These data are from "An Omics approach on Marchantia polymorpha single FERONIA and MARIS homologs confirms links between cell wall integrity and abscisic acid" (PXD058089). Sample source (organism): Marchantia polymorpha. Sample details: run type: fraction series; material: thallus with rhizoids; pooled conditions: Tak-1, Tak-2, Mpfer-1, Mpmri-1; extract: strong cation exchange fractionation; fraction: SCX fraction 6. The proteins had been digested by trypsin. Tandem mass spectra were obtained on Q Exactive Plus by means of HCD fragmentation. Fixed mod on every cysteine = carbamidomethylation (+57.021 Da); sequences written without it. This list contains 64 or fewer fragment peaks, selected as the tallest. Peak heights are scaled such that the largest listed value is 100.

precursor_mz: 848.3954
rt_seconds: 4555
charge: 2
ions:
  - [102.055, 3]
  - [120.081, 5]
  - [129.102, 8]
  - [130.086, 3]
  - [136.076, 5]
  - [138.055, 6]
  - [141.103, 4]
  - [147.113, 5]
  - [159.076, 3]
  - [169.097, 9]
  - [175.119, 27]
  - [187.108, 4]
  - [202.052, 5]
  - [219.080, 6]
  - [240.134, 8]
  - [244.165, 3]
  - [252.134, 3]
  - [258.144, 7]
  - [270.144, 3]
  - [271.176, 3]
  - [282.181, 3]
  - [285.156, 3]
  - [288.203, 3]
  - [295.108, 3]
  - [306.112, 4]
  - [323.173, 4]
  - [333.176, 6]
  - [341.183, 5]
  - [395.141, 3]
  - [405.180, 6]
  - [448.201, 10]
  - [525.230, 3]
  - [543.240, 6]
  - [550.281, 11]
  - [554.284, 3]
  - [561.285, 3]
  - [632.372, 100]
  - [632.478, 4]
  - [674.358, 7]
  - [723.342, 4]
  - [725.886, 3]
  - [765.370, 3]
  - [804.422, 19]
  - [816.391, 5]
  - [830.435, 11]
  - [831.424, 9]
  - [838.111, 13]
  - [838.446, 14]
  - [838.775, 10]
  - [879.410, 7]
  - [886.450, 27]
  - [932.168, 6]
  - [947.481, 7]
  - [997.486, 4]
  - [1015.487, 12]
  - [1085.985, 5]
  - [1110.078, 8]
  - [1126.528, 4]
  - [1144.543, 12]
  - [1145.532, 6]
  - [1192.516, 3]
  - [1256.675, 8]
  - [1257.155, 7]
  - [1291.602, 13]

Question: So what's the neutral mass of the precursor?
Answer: The m/z less the proton mass (1.00728), all multiplied by 2, is 1694.776 Da.

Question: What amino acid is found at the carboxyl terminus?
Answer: It is lysine (K).

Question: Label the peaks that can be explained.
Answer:
immonium E	102.055
immonium F	120.081
y1-H2O	129.102
y1-NH3	130.086
y1	147.113
b2-H2O	169.097
b2	187.108
b3-H2O	240.134
b3	258.144
int(SAM(ox))	306.112
y3	333.176
b4-CH4SO	341.183
b4	405.180
y4	448.201
int(PDLID)	554.284
y5	561.285
precursor-CH4SO^2	816.391
y8	886.450
y9-H2O	997.486
y9	1015.487
y10-H2O	1126.528
y10	1144.543
y11	1291.602

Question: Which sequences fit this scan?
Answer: VSAM(ox)FEEPDLIDGEK (prob. 99%)

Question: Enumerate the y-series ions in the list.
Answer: y1, y3, y4, y5, y8, y9, y10 and y11.

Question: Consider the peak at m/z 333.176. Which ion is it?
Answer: It is y3 at m/z 333.176: the last 3 residues (GEK), charge 1+.